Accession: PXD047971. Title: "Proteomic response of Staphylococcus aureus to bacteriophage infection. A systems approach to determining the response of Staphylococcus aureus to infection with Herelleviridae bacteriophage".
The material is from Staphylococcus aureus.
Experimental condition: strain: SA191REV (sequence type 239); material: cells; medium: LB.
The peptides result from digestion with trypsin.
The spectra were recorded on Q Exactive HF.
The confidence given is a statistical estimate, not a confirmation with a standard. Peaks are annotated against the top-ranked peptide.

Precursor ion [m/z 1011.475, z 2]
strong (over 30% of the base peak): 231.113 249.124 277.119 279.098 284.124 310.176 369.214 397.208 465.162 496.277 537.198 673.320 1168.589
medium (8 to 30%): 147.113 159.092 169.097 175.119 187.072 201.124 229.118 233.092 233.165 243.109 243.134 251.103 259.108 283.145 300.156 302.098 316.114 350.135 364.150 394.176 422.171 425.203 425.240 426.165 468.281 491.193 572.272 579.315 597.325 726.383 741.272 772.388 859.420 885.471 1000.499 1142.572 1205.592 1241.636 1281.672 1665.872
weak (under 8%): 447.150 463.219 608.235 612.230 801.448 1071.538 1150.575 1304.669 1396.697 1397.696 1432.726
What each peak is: 147.11 [y1], 310.18 [y2], 425.20 [y3], 572.27 [y4], 673.32 [y5], 772.39 [y6], 885.47 [y7], 1000.50 [y8], 1071.54 [y9], 1168.59 [y10], 1281.67 [y11], 1396.70 [y12], 277.12 [b2], 741.27 [b6], 1150.58 [y10-H2O], 259.11 [b2-H2O], 422.17 [b3-H2O], 537.20 [b4-H2O], 608.24 [b5-H2O], 249.12 [a2], 284.12 [PAD internal], 300.16 [ADI internal], 302.10 [DAD internal], 350.14 [YDA internal], 364.15 [TFD internal], 397.21 [ADIP internal], 426.17 [FYD internal], 463.22 [VTFD internal], 465.16 [YDAD internal], 496.28 [PADIV internal], 597.33 [PADIVT internal], 1397.70 [y12 isotope]
Ranking:
1. EFYDADIPADIVTFDYK [99%]
Molecular formula: C95H132N18O31
Calculated mass: 2020.9306 Da
Matched intensity: 65%
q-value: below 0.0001
Precursor neutral mass: 2020.935 Da